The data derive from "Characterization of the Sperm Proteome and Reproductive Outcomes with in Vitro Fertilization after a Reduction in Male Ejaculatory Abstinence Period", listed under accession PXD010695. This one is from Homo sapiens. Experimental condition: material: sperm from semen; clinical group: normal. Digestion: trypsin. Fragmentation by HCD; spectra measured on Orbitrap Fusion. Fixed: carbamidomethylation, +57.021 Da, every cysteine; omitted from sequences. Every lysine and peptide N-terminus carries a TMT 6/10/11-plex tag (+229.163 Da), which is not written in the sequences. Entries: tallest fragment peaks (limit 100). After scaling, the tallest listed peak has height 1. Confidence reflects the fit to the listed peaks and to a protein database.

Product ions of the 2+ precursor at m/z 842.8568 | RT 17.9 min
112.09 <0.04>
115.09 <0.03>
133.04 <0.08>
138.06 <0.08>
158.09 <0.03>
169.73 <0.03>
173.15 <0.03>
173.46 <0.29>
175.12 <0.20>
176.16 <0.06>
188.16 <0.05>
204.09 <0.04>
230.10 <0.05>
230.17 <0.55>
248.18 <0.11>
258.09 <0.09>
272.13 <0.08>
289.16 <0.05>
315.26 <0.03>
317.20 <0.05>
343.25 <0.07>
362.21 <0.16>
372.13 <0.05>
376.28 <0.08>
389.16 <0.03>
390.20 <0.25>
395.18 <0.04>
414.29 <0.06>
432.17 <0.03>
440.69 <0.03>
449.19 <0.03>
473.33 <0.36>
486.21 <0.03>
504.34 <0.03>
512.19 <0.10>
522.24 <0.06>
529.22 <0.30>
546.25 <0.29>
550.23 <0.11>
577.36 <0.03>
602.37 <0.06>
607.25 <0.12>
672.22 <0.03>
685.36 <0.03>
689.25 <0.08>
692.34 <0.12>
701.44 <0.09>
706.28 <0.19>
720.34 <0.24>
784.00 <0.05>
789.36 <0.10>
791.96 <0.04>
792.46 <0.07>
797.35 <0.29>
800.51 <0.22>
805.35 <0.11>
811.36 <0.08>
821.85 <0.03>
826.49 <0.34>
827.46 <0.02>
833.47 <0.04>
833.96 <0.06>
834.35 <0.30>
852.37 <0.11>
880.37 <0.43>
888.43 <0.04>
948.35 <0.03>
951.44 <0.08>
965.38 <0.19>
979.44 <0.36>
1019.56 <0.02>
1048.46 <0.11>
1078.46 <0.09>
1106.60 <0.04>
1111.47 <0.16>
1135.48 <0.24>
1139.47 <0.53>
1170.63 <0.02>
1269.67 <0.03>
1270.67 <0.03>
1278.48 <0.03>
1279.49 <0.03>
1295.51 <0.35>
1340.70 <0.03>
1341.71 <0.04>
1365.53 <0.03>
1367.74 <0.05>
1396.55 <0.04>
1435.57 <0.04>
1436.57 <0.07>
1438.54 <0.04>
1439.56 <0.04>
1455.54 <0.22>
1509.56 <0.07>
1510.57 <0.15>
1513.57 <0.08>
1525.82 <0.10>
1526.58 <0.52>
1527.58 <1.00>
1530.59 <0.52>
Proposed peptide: CCGLCVCPCNR, probability 0.99
Modified residues: only the fixed ones; Molecular formula: C61[13C]4H110N21[15N]O20S5; Monoisotopic mass: 1683.6975 Da; Explained intensity: 48%; Backbone bonds with an ion: 10 of 10; Neutral mass: 1683.699 Da; Stretches of unproven order: none
Interpreted peaks:
175.12  y(1)
289.16  y(2)
449.19  y(3)
546.25  y(4)
706.28  y(5)
805.35  y(6)
965.38  y(7)
1078.46  y(8)
1135.48  y(9)
1295.51  y(10)
390.20  b(1)
550.23  b(2)
607.25  b(3)
720.34  b(4)
880.37  b(5)
979.44  b(6)
1139.47  b(7)
1396.55  b(9)
158.09  y(1)-17
272.13  y(2)-17
432.17  y(3)-17
529.22  y(4)-17
689.25  y(5)-17
948.35  y(7)-17
1278.48  y(10)-17
362.21  a(1)
522.24  a(2)
692.34  a(4)
852.37  a(5)
951.44  a(6)
1111.47  a(7)
834.35  precursor-17^2+
372.13  int. PCN
112.09  imm R-17
133.04  imm C(cam)
230.17  tag ion
1279.49  y(10)-17 13C